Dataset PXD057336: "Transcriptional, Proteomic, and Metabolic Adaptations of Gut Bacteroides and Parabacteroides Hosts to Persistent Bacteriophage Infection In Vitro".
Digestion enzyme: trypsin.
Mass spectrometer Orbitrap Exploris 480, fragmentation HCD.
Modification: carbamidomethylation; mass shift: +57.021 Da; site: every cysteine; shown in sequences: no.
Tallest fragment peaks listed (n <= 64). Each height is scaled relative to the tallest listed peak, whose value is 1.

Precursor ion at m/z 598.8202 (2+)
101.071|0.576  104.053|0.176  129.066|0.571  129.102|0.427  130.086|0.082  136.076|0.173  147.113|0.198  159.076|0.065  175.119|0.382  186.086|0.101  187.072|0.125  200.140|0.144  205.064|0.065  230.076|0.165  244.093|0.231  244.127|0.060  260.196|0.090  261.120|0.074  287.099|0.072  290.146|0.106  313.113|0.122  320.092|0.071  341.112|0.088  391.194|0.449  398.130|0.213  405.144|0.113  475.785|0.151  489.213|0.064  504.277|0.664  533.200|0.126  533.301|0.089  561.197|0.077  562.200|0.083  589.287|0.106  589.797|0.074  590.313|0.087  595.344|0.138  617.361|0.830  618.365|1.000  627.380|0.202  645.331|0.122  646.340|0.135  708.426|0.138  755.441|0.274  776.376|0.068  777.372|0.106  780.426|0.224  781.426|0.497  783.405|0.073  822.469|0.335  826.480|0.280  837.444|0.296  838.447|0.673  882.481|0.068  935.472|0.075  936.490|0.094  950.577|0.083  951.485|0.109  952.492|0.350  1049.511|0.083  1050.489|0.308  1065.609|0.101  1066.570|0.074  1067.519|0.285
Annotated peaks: 147.11 [y1], 260.20 [y2], 595.34 [y5], 708.43 [y6], 822.47 [y7], 950.58 [y8], 475.79 [y8 2+], 533.30 [y9 2+], 489.21 [b4], 129.10 [y1-H2O], 130.09 [y1-NH3], 590.31 [precursor-NH3 2+], 104.05 [imm M]
Proposed peptide: MDKNISFTLK (prob. 0.90)
Mods: none
Calculated monoisotopic mass: 1195.6271 Da
Precursor mass error: -1.0 ppm
Bond coverage: 7 of 9
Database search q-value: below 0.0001
Measured neutral mass: 1195.626 Da
Order taken from the database: S6-T8
Further peaks fit a co-eluting peptide: GADNGYLLTDR (2+, m/z 597.79): 129.07 [b2], 175.12 [y1], 244.09 [b3], 290.15 [y2], 391.19 [y3], 504.28 [y4], 617.36 [y5], 780.43 [y6], 837.44 [y7], 951.49 [y8]